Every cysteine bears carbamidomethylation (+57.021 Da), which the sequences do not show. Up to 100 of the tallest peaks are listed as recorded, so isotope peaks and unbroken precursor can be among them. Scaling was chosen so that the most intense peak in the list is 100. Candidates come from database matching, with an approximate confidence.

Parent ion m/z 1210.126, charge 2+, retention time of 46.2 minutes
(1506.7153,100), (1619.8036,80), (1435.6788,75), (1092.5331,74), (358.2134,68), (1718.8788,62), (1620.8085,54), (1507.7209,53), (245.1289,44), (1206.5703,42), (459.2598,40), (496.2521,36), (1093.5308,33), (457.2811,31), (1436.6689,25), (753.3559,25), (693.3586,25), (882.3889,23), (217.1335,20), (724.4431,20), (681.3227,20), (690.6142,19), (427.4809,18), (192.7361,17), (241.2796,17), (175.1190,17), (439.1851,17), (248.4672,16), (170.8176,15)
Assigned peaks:
* 175.1190 = y1
* 496.2521 = y4
* 753.3559 = y6
* 882.3889 = y7
* 1092.5331 = y9
* 1206.5703 = y10
* 1435.6788 = y12
* 1506.7153 = y13
* 1619.8036 = y14
* 1718.8788 = y15
* 217.1335 = PF-CO internal
* 245.1289 = PF internal
* 358.2134 = PFL internal
* 457.2811 = PFLV internal
* 459.2598 = TPFL internal
* 1093.5308 = y9 M+1
* 1507.7209 = y13 M+1
* 1620.8085 = y14 M+1
First choice: LETPFLVIATQNPIEQEGTYR (very high)
Calculated monoisotopic mass: 2418.2431 Da | Bond coverage: 10 of 20 | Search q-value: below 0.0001 | Protein match: ATPase associated with various cellular activities, AAA_3 (Fjoh_2229, A5FHS1) | Organism: Flavobacterium johnsoniae | Precursor neutral mass: 2418.237 Da

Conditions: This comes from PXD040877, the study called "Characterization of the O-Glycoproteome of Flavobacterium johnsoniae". Sample origin: Flavobacterium johnsoniae UW101. Protease for the digest: trypsin. Spectrometer: Orbitrap Fusion Lumos.